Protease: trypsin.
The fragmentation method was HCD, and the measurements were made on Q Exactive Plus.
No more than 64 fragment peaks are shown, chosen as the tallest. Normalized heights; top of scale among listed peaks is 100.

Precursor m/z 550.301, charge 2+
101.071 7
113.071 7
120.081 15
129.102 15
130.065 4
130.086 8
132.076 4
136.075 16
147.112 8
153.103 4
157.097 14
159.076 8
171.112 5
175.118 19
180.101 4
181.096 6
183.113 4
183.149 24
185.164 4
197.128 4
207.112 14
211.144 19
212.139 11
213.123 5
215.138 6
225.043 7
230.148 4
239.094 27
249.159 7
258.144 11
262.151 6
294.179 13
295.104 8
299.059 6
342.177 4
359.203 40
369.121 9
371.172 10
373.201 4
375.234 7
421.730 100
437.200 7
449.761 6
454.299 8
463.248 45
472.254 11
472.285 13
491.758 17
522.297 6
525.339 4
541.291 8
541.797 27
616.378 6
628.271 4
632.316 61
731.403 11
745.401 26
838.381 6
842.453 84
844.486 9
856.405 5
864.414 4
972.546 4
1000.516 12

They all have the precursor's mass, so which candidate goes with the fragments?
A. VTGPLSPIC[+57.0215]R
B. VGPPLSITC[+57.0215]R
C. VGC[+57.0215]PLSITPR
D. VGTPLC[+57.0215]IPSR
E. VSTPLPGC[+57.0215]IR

D, namely VGTPLC[+57.0215]IPSR. b and y ions matched to peaks: 8 for A, 4 for B, 4 for C, 13 for D and 2 for E.

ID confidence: high, 99%
Fragment annotation: 129.102 is a2, 157.097 is b2, 159.076 is GT internal, 175.118 is y1, 183.149 is PL-CO internal, 211.144 is PL internal, 230.148 is a3, 258.144 is b3, 262.151 is y2, 342.177 is y3-NH3, 359.203 is y3, 371.172 is PLC[+57.0215] internal, 373.201 is y6++, 421.730 is y7++, 463.248 is y8-H2O++, 472.254 is y8++, 472.285 is y4, 491.758 is y9-H2O++, 541.291 is parent-H2O++, 632.316 is y5, 745.401 is y6, 842.453 is y7, 1000.516 is y9